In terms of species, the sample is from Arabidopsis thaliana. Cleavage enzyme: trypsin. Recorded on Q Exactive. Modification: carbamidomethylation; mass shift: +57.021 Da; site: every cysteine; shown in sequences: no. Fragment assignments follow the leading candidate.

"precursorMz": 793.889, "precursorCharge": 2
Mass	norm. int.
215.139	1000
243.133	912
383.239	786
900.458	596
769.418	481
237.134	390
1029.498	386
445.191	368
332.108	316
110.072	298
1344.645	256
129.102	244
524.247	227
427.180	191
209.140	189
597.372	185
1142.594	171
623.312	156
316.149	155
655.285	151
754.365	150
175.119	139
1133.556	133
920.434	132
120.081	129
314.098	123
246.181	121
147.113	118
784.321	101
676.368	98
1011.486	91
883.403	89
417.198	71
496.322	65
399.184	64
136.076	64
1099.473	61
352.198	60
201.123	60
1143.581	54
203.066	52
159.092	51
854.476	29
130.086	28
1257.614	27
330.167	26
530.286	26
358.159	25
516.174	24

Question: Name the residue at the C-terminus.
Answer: Lysine [K].

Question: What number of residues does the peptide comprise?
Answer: Its length is 14 residues.

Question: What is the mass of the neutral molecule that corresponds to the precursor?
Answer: 1585.763 Da, the result of (m/z minus 1.00728) times 2.

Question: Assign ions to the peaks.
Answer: y1 = 147.113; y2 = 246.181; y3 = 383.239; y4 = 496.322; y5 = 597.372; y7 = 769.418; y8 = 900.458; y9 = 1029.498; y10 = 1142.594; y11 = 1257.614; y12 = 1344.645; b2 = 243.133; b3 = 330.167; b4 = 445.191; y1-H2O = 129.102; y1-NH3 = 130.086; y9-H2O = 1011.486; b4-H2O = 427.180; a2 = 215.139; a4 = 417.198; int(SD) = 203.066; int(HV-CO) = 209.140; int(HV) = 237.134; int(ESD-H2O) = 314.098; int(SDL) = 316.149; int(ESD) = 332.108; int(TIH) = 352.198; int(DLE) = 358.159; imm(H) = 110.072

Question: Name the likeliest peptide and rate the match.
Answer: IESDLEMGDTIHVK
ID confidence: 99%